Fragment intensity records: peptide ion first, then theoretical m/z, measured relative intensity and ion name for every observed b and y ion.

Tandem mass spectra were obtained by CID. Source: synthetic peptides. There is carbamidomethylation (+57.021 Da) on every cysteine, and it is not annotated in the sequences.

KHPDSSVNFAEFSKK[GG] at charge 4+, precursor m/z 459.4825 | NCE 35
159.432[200] = y3^3
239.624[400] = b4^2
261.156[900] = y1
266.161[700] = b2
283.140[200] = b5^2
289.144[300] = b8^3
312.179[2800] = y4^2
324.171[400] = y7^3
326.656[500] = b6^2
338.166[1100] = b9^3
361.845[5000] = b10^3
363.214[900] = b3
376.190[4099] = b7^2
389.251[600] = y2
395.208[900] = y9^3
404.860[900] = b11^3
412.219[1700] = y6^2
424.219[900] = y10^3
433.212[4699] = b8^2
453.230[3100] = y11^3
476.283[2800] = y3
478.241[200] = b4
485.753[2300] = y7^2
491.572[400] = y12^3
506.746[9999] = b9^2
523.923[2099] = y13^3
525.591[600] = b14^3
542.265[8798] = b10^2
565.273[200] = b5
569.609[400] = y14^3
592.309[1000] = y9^2
606.786[5800] = b11^2
623.351[5200] = y4
635.825[100] = y10^2
652.305[700] = b6
679.341[500] = y11^2
680.320[700] = b12^2
723.836[300] = b13^2
751.373[700] = b7
752.394[4599] = y5
823.431[900] = y6

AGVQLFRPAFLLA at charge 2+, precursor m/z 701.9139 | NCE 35
316.223[200] = y3
469.277[300] = b5
544.306[700] = b10^2
588.350[300] = y10^2
600.848[5800] = b11^2
616.345[400] = b6
631.381[1300] = y6
657.390[9999] = b12^2
772.446[1600] = b7
787.482[500] = y7
934.551[700] = y8
940.536[200] = b9
1047.635[200] = y9
1087.605[900] = b10
1200.689[1000] = b11

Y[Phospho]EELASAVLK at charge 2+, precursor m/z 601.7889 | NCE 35
259.171[300] = y5^2
260.197[3401] = y2
359.265[2700] = y3
373.080[7299] = b2
415.753[500] = y8^2
430.302[3000] = y4
502.122[3999] = b3
517.334[9599] = y5
588.372[9999] = y6
615.206[3100] = b4
686.243[6401] = b5
701.456[6601] = y7
773.275[1300] = b6
830.498[6801] = y8
844.312[1500] = b7
943.381[5898] = b8
959.541[500] = y9
1056.465[4799] = b9

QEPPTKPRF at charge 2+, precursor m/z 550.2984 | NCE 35
166.086[300] = y1
258.108[500] = b2
322.187[300] = y2
355.161[100] = b3
373.221[300] = y6^2
419.240[700] = y3
421.748[9999] = y7^2
467.759[3798] = b8^2
486.269[600] = y8^2
648.383[200] = y5
745.436[300] = y6
842.488[2300] = y7
934.510[200] = b8
971.531[600] = y8

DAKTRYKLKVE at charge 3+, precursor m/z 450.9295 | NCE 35
148.060[1034] = y1
187.071[345] = b2
247.129[690] = y2
375.224[690] = y3
390.237[690] = y6^2
416.214[690] = b4
432.240[1379] = b7^2
468.287[345] = y7^2
488.308[1034] = y4
518.811[5172] = y8^2
552.830[1723] = b9^2
582.859[9999] = y9^2
602.364[4137] = b10^2
616.403[1379] = y5
618.377[690] = y10^2

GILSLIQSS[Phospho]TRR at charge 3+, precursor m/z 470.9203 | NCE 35
171.113[900] = b2
175.119[200] = y1
284.197[600] = b3
343.653[200] = y5^2
371.229[300] = b4
407.682[200] = y6^2
432.268[1300] = y3
464.224[1100] = y7^2
484.313[200] = b5
520.766[700] = y8^2
564.282[3300] = y9^2
597.397[200] = b6
620.824[9999] = y10^2
677.366[400] = y11^2